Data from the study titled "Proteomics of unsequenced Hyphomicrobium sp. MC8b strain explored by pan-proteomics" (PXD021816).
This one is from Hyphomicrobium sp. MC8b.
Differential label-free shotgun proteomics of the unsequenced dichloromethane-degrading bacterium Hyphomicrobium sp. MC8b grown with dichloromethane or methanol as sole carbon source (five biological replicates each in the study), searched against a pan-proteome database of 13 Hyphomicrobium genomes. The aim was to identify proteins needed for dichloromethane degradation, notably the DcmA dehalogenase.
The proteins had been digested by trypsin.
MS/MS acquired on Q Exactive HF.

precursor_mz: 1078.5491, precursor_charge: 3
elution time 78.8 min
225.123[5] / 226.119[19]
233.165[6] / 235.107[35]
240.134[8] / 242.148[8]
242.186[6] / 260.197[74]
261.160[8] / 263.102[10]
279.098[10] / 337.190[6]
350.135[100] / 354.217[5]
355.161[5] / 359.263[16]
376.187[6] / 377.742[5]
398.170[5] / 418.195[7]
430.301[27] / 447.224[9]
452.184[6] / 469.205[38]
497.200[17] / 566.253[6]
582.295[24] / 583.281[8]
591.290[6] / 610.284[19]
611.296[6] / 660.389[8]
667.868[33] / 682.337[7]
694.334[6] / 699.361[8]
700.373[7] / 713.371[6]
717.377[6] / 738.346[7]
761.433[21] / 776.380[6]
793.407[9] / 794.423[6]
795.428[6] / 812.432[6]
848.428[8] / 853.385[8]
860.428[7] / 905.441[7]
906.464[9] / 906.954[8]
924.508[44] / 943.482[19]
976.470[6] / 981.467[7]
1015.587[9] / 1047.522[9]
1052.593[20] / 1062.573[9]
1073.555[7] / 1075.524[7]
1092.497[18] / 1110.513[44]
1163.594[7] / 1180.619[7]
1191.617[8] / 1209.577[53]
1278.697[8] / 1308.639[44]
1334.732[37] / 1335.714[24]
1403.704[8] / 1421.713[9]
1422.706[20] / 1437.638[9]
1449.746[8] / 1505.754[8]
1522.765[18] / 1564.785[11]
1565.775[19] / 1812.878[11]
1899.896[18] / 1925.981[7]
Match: AYDFLQDKEVVLTFDDGPQKYSTE[Methyl]AVLK (confidence 65%)
Observed mass: 3232.625 Da
Assigned peaks:
ion	m/z
int. PQ	226.119
int. FL-CO	233.165
b2	235.107
int. LQ	242.148
y2-H2O	242.186
y2	260.197
int. FL	261.160
int. DF	263.102
int. YD	279.098
b3	350.135
y3	359.263
int. DFL	376.187
y4	430.301
a4	469.205
b4	497.200
a5	582.295
b5	610.284
y12^2	667.868
b6	738.346
y7	761.433
b7	853.385
y16^2	906.954
y8	924.508
b8	981.467
y9	1052.593
y19^2	1062.573
b9-H2O	1092.497
b9	1110.513
b10	1209.577
b11	1308.639
y12	1334.732
b12-H2O	1403.704
b12	1421.713
y13	1449.746
b13-NH3	1505.754
b13	1522.765
y14	1564.785
y14+i	1565.775
y16	1812.878
b16	1899.896
y17	1925.981